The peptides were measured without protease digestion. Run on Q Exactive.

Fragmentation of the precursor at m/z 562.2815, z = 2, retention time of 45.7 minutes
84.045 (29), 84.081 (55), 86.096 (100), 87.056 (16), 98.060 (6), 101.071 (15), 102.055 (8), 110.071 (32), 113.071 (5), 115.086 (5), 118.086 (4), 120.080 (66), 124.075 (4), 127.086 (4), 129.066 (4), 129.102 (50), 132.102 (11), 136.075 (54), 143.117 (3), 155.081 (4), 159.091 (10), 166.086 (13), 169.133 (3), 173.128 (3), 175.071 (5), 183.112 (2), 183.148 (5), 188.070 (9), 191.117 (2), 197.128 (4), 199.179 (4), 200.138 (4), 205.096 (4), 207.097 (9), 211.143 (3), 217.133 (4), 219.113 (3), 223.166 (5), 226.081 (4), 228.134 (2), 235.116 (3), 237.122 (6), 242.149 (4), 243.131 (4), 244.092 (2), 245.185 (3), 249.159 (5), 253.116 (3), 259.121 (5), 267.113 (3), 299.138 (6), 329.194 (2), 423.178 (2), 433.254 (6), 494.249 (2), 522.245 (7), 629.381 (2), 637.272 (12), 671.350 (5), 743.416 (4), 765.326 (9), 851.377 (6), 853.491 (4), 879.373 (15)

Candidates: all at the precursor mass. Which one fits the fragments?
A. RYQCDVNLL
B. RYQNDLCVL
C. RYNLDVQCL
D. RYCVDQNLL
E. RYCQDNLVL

Answer: D (RYCVDQNLL).

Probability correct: 0.99
Annotated peaks: 84.045: immonium Q-NH3 | 86.096: immonium L/I | 87.056: immonium N | 101.071: immonium Q | 132.102: y1 | 136.075: immonium Y | 245.185: y2 | 253.116: b4-NH3++ | 423.178: b3 | 494.249: a4 | 522.245: b4 | 637.272: b5 | 765.326: b6 | 851.377: a7 | 879.373: b7